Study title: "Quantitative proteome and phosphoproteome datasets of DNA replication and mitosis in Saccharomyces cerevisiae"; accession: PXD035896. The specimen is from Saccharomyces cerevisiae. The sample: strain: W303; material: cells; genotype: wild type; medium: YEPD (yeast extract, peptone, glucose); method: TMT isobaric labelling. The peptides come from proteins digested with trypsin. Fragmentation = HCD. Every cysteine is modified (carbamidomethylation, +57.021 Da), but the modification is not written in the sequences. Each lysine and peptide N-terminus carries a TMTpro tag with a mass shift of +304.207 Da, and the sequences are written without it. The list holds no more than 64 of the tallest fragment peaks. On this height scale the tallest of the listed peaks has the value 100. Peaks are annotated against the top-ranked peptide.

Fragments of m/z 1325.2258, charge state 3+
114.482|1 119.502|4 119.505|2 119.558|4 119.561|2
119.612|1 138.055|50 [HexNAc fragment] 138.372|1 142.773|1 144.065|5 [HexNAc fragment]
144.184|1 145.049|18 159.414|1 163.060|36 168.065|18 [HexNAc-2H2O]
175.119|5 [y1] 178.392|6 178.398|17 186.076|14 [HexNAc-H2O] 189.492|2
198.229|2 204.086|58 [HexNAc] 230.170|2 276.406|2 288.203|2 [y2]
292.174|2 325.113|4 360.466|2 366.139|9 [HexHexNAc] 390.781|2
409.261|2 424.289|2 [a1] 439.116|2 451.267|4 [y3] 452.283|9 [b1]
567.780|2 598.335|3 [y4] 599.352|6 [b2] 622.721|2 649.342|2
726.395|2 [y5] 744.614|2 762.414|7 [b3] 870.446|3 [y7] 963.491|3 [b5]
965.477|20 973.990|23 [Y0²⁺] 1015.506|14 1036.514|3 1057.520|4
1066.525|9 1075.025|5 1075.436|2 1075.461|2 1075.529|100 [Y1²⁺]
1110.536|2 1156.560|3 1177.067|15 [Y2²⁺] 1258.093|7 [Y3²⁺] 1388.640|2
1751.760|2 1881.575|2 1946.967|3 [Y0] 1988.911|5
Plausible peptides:
1. FFYSNN[+2026.6870]GSQFYIR (0.90)
Modifications: an N-glycan of composition HexNAc2Hex10 on N6; Molecular formula: C162[13C]7H254N22[15N]2O84; Error: +1.0 ppm; Intensity explained: 64%; Bonds covered: 10 of 12; Protein: 1,3-beta-glucanosyltransferase GAS1 (GAS1, P22146); Species: Saccharomyces cerevisiae; Order taken from the database: S4-N5, G7-S8